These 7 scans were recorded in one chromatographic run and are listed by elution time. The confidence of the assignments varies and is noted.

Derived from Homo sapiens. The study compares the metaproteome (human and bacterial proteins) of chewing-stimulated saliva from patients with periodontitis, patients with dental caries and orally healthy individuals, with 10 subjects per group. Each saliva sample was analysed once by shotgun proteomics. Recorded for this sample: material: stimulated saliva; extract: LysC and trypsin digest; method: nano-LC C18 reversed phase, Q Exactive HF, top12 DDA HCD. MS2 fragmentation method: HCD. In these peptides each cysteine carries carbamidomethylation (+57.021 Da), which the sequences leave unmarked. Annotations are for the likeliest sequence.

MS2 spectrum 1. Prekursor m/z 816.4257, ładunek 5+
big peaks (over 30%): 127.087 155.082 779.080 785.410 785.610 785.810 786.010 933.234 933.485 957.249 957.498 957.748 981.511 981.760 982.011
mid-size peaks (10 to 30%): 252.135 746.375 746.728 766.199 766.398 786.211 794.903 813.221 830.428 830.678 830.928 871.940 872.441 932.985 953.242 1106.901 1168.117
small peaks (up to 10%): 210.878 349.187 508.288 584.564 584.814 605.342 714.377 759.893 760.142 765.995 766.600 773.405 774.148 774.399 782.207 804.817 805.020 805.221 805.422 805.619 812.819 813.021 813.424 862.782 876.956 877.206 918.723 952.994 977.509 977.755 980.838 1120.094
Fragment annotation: y20+++ at 714.38, y21+++ +P at 746.73, y22++ +P at 1168.12, y22+++ at 779.08, y25+++ +GGH at 862.78, y37^5 at 766.00, y38^5 +P at 785.41, y39^5 +P at 804.82, b2 +GP at 155.08, b3 +P at 252.14, b4 +P at 349.19, b18++ at 871.94, b34+++ at 1106.90, b17-NH3++ at 794.90, a2 at 127.09, p-NH3^5 at 812.82, PPQGK internal at 508.29, PPPQGK internal at 605.34, y37^5 M+1 at 766.20, y37^5 M+2 at 766.40, y37^5 M+3 at 766.60, y38^5 M+1 at 785.61, y38^5 M+2 at 785.81, y38^5 M+3 at 786.01, y39^5 M+1 at 805.02, y39^5 M+2 at 805.22, y39^5 M+3 at 805.42, p-NH3^5 M+1 at 813.02, p-NH3^5 M+2 at 813.22, p-NH3^5 M+3 at 813.42, b18++ M+1 at 872.44
Plausible peptides: {"GPPPPQGKPQGPPQQGGHPPPPQGRPQGPPQQGGHPRPPR as its M+1 isotope": "tentative"}

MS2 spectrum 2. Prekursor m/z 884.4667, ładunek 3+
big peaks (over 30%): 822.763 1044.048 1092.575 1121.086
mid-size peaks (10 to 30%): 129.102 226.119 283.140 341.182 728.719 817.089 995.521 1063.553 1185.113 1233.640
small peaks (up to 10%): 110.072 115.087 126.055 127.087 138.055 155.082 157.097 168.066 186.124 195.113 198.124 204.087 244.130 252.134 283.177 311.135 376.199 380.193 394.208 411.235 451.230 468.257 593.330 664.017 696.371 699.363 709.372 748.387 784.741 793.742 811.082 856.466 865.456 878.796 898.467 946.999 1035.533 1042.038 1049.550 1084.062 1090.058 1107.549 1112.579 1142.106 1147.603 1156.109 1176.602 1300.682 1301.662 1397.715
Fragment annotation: y2 +PQ at 244.13, y3 +P at 341.18, y12 at 1300.68, y17++ at 898.47, y18++ +P at 947.00, y19++ +P at 995.52, y20++ +P at 1044.05, y21++ +P at 1092.58, y22++ +G at 1121.09, y23++ +Q at 1185.11, y24++ +P at 1233.64, y24+++ at 822.76, y25+++ +K at 865.46, b2 +GK at 186.12, b3 +P at 283.18, b4 +Q at 411.24, b5 +G at 468.26, b9 at 856.47, b23++ at 1156.11, y20-NH3++ at 1035.53, y21-NH3++ at 1084.06, y22-NH3++ at 1112.58, y23-NH3++ at 1176.60, b4-NH3 at 394.21, b5-NH3 at 451.23, b5-NH3++ at 226.12, b23-NH3++ at 1147.60, p-NH3+++ at 878.80, GP-CO internal at 127.09, GP internal at 155.08, PP internal at 195.11, GPP internal at 252.13, PQG internal at 283.14, PQGP internal at 380.19
Plausible peptides: {"GKPQGPPPPPQGGRPPRPAQGQQPPQ": "fairly confident"}
Chemical formula: C116H183N39O33
Stretches of unproven order: P10-R14, P15-Q23, P25-Q26

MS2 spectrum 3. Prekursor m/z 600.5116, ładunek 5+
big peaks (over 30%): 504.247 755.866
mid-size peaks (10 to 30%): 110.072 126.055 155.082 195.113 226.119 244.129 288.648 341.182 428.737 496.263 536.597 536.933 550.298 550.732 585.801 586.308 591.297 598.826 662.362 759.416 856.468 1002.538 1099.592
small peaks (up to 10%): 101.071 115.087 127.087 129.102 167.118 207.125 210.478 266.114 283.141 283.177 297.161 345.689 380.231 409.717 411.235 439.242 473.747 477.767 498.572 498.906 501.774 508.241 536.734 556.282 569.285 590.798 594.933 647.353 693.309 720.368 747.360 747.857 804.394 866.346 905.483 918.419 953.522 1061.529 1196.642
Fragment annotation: y2 +PQ at 244.13, y3 +P at 341.18, y7 at 720.37, y9 +GK at 905.48, y10 +P at 1002.54, y10++ at 501.77, y11 +P at 1099.59, y11++ at 550.30, y12 +P at 1196.64, y12++ at 598.83, y13++ +P at 647.35, b4 at 439.24, b5 +G at 496.26, b6++ +P at 297.16, b7++ +P at 345.69, b8++ +Q at 409.72, b9++ +Q at 473.75, b15++ at 755.87, b15+++ at 504.25, b16++ +P at 804.39, b16+++ at 536.60, y2-H2O at 226.12, b6-NH3++ at 288.65, b15-NH3++ at 747.36, GP-CO internal at 127.09, GP internal at 155.08, PP-CO internal at 167.12, PP internal at 195.11, PQG internal at 283.14, PGK internal at 283.18, PPGK internal at 380.23, GKPQ internal at 411.24, immonium Q at 101.07, immonium H at 110.07, b16+++ M+1 at 536.93, b15-NH3++ M+1 at 747.86
Plausible peptides: {"GRPQGPPQQGGHQQGPPPPPPGKPQGPPPQ as its M+1 isotope": "fairly confident"}
Chemical formula: C132H201N43O38
Stretches of unproven order: G1-Q4, G10-G15, G22-K23, P24-P27, P29-Q30

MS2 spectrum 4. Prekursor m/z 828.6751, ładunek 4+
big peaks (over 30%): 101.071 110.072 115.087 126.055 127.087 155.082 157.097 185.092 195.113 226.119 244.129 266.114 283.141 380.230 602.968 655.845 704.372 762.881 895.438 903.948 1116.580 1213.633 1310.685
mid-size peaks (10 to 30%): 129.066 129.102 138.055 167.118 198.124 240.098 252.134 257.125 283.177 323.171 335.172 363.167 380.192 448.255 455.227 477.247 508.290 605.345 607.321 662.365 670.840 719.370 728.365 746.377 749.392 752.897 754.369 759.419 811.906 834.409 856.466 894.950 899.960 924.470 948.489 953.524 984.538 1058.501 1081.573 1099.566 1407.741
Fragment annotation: y5 at 455.23, y9 at 834.41, y12 +PGK at 1116.58, y13 +P at 1213.63, y13++ at 607.32, y14 +P at 1310.69, y14++ at 655.85, y15 +P at 1407.74, y15++ at 704.37, y16++ +P at 752.90, b2 +SP at 185.09, b8 at 749.39, b16++ at 762.88, b19++ +PQG at 903.95, b16-NH3++ at 754.37, b19-H2O++ at 894.95, b19-NH3++ at 895.44, a2 at 157.10, PPG internal at 252.13, PQG internal at 283.14, PGK internal at 283.18, PPQ internal at 323.17, PQGP internal at 380.19, PPGK internal at 380.23, PQGPP internal at 477.25, PGKPQ internal at 508.29, immonium Q at 101.07
Plausible peptides: {"SPPGKPQGPPPQGGNQPQGPPPPPGKPQGPPPQGG as its M+1 isotope": "fairly confident"}
Chemical formula: C147H224N44O44
Stretches of unproven order: S1-P2, P3-G8, P9-Q16, P17-G19, P24-K26, P27-P30, P31-G35

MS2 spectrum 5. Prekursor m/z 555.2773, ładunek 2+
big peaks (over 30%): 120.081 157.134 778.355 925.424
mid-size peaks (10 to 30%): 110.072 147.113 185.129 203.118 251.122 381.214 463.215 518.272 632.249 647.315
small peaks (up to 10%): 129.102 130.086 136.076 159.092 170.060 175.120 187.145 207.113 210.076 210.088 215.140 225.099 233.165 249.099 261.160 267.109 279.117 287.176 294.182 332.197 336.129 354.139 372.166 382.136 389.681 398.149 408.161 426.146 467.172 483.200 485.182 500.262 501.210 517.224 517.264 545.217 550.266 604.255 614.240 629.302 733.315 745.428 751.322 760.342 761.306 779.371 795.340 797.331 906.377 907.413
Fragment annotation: y1 +K at 147.11, y2 +F at 294.18, y3 +S at 381.21, y4 +H at 518.27, y5 +E at 647.32, y6 +M at 778.36, y6++ at 389.68, y7 +F at 925.42, y7++ at 463.22, b2 +AI at 185.13, b3 +F at 332.20, y1-H2O at 129.10, y1-NH3 at 130.09, y4-H2O at 500.26, y5-H2O at 629.30, y6-H2O at 760.34, y7-H2O at 907.41, a2 at 157.13, HS internal at 225.10, IF-CO internal at 233.17, EH-H2O internal at 249.10, FM-CO internal at 251.12, IF internal at 261.16, EH internal at 267.11, FM internal at 279.12, EHS-H2O internal at 336.13, EHS internal at 354.14, HSF internal at 372.17, MEH internal at 398.15, FME internal at 408.16, MEHS internal at 485.18, EHSF internal at 501.21, FMEH internal at 545.22, immonium H at 110.07, immonium F at 120.08
Plausible peptides: {"AIFMEHSFK": "confident"}
Chemical formula: C52H76N12O13S
Stretches of unproven order: A1-I2

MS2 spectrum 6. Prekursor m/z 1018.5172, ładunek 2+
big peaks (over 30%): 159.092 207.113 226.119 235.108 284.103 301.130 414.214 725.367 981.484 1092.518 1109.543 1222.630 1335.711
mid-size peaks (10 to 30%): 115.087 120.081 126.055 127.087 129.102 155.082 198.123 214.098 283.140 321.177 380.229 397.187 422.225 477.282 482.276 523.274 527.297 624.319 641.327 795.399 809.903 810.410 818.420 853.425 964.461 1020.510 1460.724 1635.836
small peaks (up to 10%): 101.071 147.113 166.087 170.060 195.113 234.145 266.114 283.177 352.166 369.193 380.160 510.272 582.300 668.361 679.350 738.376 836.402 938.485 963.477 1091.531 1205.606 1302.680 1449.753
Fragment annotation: y1 +K at 147.11, y2 +S at 234.15, y3 +S at 321.18, y4 +T at 422.23, y5 +T at 523.27, y6 +T at 624.32, y7 +T at 725.37, y8 +Q at 853.43, y9 +Q at 981.48, y10 +Q at 1109.54, y11 +L at 1222.63, y12 +L at 1335.71, y12++ at 668.36, y13 +N at 1449.75, y14 +W at 1635.84, y14++ at 818.42, y1-H2O at 129.10, y8-NH3 at 836.40, y9-H2O at 963.48, y9-NH3 at 964.46, y10-H2O at 1091.53, y10-NH3 at 1092.52, y11-NH3 at 1205.61, y14-NH3++ at 809.90, WN internal at 301.13, WNL internal at 414.21, WNLL internal at 527.30, immonium Q at 101.07, immonium W at 159.09, y14-NH3++ M+1 at 810.41
Plausible peptides: {"[Acetyl]-ETKWNLLQQQTTTTSSK": "leaning", "ETK[Acetyl]WNLLQQQTTTTSSK": "doubtful"}

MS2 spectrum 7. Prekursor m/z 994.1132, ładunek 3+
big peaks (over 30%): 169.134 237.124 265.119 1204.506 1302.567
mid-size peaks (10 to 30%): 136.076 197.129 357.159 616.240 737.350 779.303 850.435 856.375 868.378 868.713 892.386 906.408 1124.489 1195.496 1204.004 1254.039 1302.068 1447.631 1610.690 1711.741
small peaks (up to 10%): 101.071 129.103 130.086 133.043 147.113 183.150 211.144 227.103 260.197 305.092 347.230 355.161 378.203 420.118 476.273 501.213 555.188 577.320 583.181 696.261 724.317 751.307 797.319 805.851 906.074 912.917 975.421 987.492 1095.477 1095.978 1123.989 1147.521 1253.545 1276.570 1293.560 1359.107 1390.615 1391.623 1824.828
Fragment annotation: y1 +K at 147.11, y2 +L at 260.20, y3 +S at 347.23, y4 +E at 476.27, y5 +T at 577.32, y6 +C at 737.35, y7 +L at 850.44, y8 +H at 987.49, y9 +C at 1147.52, y10 +E at 1276.57, y11 +N at 1390.62, y12 +G at 1447.63, y12++ at 724.32, y13 +Y at 1610.69, y13++ at 805.85, y14 +T at 1711.74, y14++ at 856.38, y15 +I at 1824.83, y15++ at 912.92, y18++ +SDY at 1095.48, y19++ +G at 1123.99, y20++ +C at 1204.00, y21++ +V at 1253.55, y22++ +P at 1302.07, y22+++ at 868.38, y23+++ +L at 906.07, b2 +TY at 265.12, b3 +L at 378.20, y1-H2O at 129.10, y1-NH3 at 130.09, y20-NH3++ at 1195.50, y22-NH3++ at 1293.56, b9-H2O at 975.42, a2 at 237.12, PV-CO internal at 169.13, LP-CO internal at 183.15, PV internal at 197.13, LP internal at 211.14, CGS internal at 305.09, PVC internal at 357.16, CGSD internal at 420.12, PVCGS internal at 501.21, PVCGSD internal at 616.24, immonium C(cam) at 133.04, immonium Y at 136.08, y22+++ M+1 at 868.71, y23+++ M+1 at 906.41, y18++ M+1 at 1095.98, y19++ M+1 at 1124.49, y20++ M+1 at 1204.51, y21++ M+1 at 1254.04, y22++ M+1 at 1302.57, y11 M+1 at 1391.62
Plausible peptides: {"TYLPVCGSDYITYGNECHLCTESLK": "confident"}
Chemical formula: C128H194N32O44S3
Stretches of unproven order: T1-Y2, S8-Y10